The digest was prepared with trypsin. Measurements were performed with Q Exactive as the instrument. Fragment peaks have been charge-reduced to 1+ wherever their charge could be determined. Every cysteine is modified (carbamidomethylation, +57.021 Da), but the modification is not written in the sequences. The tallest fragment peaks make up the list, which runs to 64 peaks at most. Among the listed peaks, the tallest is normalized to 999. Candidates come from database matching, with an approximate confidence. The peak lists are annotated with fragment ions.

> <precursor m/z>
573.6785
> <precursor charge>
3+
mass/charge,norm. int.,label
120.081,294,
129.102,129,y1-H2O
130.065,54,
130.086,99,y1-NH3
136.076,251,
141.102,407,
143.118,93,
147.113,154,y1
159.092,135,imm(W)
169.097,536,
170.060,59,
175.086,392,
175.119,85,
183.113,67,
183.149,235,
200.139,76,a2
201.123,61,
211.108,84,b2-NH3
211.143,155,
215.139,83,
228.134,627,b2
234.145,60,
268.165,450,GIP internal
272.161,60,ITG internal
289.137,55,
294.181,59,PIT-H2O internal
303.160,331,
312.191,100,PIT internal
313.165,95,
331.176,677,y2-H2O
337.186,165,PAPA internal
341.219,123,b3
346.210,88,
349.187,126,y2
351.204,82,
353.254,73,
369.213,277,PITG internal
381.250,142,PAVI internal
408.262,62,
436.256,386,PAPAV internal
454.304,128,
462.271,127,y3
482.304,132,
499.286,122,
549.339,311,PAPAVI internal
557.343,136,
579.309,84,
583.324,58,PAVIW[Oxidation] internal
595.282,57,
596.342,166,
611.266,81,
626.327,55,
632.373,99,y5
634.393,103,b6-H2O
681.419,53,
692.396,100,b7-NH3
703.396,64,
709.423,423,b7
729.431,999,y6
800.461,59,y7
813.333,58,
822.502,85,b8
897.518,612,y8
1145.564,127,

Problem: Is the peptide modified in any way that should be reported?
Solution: Yes. On the peptide: oxidation on W15.

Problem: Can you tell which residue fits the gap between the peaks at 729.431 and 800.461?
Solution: Observed 71.030, residue mass 71.037, matched to alanine (A).

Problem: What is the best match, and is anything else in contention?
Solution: LNIPITGIPAPAVIW[Oxidation]K (0.90)

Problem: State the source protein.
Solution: Titin isoform X1 (ttn.2, A0AC58GHF7), residues 18701 to 18716.

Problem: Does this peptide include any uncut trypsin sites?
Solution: Missed sites: 0.